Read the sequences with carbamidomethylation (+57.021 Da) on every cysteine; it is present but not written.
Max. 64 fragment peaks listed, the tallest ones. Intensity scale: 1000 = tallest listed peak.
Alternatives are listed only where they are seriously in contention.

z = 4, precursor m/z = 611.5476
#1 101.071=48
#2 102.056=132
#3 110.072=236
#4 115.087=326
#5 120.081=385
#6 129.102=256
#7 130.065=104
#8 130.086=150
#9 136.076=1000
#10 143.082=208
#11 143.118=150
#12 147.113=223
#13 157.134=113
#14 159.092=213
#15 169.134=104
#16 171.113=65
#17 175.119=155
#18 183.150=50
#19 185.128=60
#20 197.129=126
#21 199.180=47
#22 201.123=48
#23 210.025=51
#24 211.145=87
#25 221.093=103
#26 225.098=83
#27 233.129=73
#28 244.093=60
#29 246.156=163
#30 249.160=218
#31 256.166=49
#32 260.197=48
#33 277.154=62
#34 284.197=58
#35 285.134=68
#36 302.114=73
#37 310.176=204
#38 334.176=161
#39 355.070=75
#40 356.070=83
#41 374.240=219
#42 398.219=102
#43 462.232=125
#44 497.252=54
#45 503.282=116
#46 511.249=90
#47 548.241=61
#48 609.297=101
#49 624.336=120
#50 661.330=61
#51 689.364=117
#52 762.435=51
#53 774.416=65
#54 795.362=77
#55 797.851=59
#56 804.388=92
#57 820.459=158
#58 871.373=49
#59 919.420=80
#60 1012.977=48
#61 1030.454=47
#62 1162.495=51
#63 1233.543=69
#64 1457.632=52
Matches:
1) AALYGLLFHSHADQDDWEGGLK: very strong, 99%
Mods: none
Molecular formula: C111H159N29O34
Mass error: +0.4 ppm
Bonds covered: 14 of 21
Protein's organism: Homo sapiens
Measured neutral mass: 2442.161 Da
Order not shown by the fragments: G5-F8, S10-H11, D13-Q14
Matched peaks: 101.071 Q immonium | 102.056 E immonium | 110.072 H immonium | 115.087 a2 | 120.081 F immonium | 129.102 y1-H2O | 130.086 y1-NH3 | 136.076 Y immonium | 143.082 b2 | 143.118 internal-GL-CO | 147.113 y1 | 157.134 internal-AL-CO | 159.092 W immonium | 171.113 internal-GL | 185.128 internal-AL | 221.093 internal-YG | 225.098 internal-HS | 244.093 internal-DQ | 249.160 internal-LY-CO | 256.166 b3 | 260.197 y2 | 277.154 internal-LY | 284.197 internal-GLL | 285.134 internal-FH | 302.114 internal-DW | 334.176 internal-LYG | 374.240 y4 | 398.219 internal-LFH | 503.282 y5 | 689.364 y6 | 797.851 y14++ | 804.388 y7 | 919.420 y8 | 1012.977 y18++ | 1030.454 y9-NH3 | 1162.495 y10 | 1233.543 y11 | 1457.632 y13

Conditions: The biological source of the sample is Homo sapiens. Sample conditions: material: ejaculated spermatozoa. Protein digestion was performed with trypsin. These are HCD spectra.